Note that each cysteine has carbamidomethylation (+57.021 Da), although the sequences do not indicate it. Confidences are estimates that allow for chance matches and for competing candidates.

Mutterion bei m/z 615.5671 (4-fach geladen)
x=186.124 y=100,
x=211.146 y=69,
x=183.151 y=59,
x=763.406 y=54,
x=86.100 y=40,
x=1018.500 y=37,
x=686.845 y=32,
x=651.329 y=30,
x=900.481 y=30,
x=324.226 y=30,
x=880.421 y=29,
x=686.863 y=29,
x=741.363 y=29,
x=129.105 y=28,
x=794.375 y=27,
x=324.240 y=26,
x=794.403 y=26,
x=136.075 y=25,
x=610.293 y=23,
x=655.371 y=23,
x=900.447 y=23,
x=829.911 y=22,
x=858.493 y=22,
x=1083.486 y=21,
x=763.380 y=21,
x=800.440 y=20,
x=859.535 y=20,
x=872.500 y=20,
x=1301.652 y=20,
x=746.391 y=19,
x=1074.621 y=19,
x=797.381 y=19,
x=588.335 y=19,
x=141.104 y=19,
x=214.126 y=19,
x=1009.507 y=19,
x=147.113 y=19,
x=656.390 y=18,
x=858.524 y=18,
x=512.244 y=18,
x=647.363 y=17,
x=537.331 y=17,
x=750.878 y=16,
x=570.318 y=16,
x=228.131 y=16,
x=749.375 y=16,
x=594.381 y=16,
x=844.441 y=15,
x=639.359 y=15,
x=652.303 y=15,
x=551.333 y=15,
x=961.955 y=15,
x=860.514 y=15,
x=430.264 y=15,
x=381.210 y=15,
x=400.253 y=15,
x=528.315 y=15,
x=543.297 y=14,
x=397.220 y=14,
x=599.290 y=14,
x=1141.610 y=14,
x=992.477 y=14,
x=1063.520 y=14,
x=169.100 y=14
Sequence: NVPILYTASQACLQHPDVAAYK (99%)
PTMs: only the fixed ones
Molecular formula: C110H171N29O33S
Mass error: +3.2 ppm
Explained intensity: 38%
Backbone bonds with an ion: 14 of 21
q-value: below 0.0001
Protein match: Catenin alpha-1 (CTNNA1, P35221)
Species: Homo sapiens
Observed mass: 2458.239 Da
Identified fragments: a2+ (186.124); y7+ (763.406); y18++ (1018.500); y12++ (686.845); y11++ (651.329); internal PIL (324.226); y16++ (880.421); y14++ (794.375); Imm-Y (136.075); y8+ (900.447); y15++ (829.911); b8+ (872.500); y11+ (1301.652); y18-H2O++ (1009.507); y1+ (147.113); b5+ (537.331); y13++ (750.878); y20+++ (749.375); y17++ (961.955); y3+ (381.210); y10+ (1141.610)

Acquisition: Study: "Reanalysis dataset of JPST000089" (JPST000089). The sample was obtained from Homo sapiens. Conditions of this sample: strain: TIG-120; material: dermal fibroblast cells. Protease for the digest: trypsin. Tandem mass spectra were obtained on TripleTOF 5600.